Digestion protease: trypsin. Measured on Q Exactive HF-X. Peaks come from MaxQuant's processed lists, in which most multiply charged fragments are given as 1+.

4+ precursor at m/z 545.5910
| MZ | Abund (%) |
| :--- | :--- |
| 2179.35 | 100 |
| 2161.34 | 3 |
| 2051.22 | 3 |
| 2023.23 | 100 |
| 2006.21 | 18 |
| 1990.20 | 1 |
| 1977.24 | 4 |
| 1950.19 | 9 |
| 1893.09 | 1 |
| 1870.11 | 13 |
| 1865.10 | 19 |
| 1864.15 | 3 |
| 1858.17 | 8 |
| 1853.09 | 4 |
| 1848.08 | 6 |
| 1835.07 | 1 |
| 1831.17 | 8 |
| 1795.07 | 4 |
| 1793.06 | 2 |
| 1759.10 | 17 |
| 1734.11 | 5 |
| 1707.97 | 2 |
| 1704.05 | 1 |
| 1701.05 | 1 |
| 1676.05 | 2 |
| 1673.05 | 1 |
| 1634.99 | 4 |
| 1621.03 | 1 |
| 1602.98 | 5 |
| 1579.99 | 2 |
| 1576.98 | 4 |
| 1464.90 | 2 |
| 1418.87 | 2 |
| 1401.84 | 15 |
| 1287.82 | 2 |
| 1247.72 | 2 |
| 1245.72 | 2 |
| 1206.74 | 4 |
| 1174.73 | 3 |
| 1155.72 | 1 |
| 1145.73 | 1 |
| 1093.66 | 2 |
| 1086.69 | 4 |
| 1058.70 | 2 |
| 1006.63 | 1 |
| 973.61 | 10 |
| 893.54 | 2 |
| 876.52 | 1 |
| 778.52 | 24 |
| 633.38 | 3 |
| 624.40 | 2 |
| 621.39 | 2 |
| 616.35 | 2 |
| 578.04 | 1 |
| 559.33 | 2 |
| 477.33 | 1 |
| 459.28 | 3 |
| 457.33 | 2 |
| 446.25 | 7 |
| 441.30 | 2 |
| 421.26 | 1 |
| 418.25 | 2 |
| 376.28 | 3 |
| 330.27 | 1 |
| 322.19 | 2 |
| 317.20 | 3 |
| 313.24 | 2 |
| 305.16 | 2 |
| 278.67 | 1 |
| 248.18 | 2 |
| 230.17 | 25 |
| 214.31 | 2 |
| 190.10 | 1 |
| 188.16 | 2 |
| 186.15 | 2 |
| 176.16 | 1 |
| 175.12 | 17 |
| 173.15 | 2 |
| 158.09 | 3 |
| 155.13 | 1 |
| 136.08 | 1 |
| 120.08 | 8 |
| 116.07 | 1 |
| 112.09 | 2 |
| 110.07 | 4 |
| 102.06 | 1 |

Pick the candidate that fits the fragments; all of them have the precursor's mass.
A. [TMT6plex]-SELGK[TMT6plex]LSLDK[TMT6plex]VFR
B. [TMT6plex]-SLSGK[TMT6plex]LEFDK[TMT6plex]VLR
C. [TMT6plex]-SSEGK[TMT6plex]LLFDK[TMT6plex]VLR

It's A: [TMT6plex]-SELGK[TMT6plex]LSLDK[TMT6plex]VFR. Ion matches (b and y): 19 for A, 4 for B and 4 for C.

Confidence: 0.99
Peaks accounted for:
m/z 102.06: imm(E)
m/z 112.09: imm(R-NH3)
m/z 120.08: imm(F)
m/z 158.09: y1-NH3
m/z 175.12: y1
m/z 230.17: intact tag
m/z 305.16: y2-NH3
m/z 317.20: b1
m/z 322.19: y2
m/z 418.25: a2
m/z 421.26: y3
m/z 446.25: b2
m/z 559.33: b3
m/z 616.35: b4
m/z 778.52: y4
m/z 876.52: y5-NH3
m/z 893.54: y5
m/z 973.61: b5
m/z 1006.63: y6
m/z 1058.70: a6
m/z 1086.69: b6
m/z 1093.66: y7
m/z 1155.72: b7-H2O
m/z 1206.74: y8
m/z 1401.84: b9
m/z 1621.03: y10
m/z 1734.11: y11
m/z 1759.10: b10
m/z 1858.17: b11
m/z 2179.35: prec